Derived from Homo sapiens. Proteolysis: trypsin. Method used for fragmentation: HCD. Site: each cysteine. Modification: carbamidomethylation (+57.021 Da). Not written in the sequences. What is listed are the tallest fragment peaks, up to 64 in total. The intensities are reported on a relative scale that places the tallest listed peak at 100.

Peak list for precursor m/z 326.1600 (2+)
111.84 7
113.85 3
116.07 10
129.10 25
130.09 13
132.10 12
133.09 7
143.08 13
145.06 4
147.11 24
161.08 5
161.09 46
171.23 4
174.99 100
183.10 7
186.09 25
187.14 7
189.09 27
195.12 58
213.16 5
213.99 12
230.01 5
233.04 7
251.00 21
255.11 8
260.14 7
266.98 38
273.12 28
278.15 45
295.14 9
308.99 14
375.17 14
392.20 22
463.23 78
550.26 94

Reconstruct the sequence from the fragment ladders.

Precursor record: m/z 326.1600 | charge 2+ | neutral mass 650.305 Da.

y ladder as read from the C-terminus, with water plus a proton (19.018) as the base:
y1 147.11: +128.09 = K
y2 278.15: +131.04 = M
y3 392.20: +114.05 = N
y4 463.23: +71.03 = A
y5 550.26: +87.03 = S
Step from the last y ion to MH+: 101.05 = T

Peptide: TSANMK | calculated mass: 650.306 Da.

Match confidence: confident, 99%
Fragment assignments:
- 129.10: y1-H2O
- 130.09: y1-NH3
- 147.11: y1
- 161.09: a2
- 186.09: internal AN
- 189.09: b2
- 255.11: internal SAN-H2O
- 260.14: y2-H2O
- 273.12: internal SAN
- 278.15: y2
- 375.17: y3-NH3
- 392.20: y3
- 463.23: y4
- 550.26: y5